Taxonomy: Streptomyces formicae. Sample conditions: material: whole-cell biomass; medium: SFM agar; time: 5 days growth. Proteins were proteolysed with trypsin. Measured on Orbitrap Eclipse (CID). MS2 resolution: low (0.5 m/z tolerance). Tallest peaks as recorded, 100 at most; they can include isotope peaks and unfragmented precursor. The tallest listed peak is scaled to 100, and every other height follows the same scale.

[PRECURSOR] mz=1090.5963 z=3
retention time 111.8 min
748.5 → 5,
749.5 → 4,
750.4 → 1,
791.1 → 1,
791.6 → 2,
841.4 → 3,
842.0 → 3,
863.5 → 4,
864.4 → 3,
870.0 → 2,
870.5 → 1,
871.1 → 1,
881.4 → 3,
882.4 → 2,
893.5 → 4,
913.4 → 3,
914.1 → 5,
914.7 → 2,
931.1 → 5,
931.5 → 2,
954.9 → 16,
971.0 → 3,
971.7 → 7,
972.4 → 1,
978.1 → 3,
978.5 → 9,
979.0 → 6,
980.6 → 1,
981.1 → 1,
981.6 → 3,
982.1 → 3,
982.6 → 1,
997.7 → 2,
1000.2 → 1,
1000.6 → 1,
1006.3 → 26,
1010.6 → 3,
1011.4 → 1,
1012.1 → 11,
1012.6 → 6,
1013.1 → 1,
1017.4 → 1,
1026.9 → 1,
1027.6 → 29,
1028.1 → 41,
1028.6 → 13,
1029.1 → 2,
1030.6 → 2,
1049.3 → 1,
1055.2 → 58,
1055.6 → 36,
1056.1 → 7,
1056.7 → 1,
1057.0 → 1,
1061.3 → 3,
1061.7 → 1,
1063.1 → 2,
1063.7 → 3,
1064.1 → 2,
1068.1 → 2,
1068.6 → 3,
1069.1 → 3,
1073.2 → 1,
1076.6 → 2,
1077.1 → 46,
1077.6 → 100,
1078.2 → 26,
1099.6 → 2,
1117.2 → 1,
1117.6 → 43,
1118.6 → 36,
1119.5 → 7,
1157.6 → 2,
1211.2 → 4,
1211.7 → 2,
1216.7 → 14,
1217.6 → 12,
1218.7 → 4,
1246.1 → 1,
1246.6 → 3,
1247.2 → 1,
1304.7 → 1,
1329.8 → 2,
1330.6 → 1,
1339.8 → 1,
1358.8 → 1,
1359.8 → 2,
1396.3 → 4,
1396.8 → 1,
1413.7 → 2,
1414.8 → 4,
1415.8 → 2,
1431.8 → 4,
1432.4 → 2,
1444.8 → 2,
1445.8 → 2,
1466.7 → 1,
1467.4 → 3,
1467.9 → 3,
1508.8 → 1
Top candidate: [TMTpro]-QK[TMTpro]DSATEVLTGSDLVPGLADALAATFA
Assignment confidence: very high
Formula: C132[13C]14H239N31[15N]4O48; Precursor error: -0.5 ppm; Bond coverage: 4 of 26; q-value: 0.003
Peaks accounted for:
1077.6  b15^2
1117.6  y12
1118.6  y12 13C
1027.6  b14^2
1216.7  y13
1217.6  y13 13C
1467.9  b8
971.0  b13^2
1329.8  y14
1330.6  y14 13C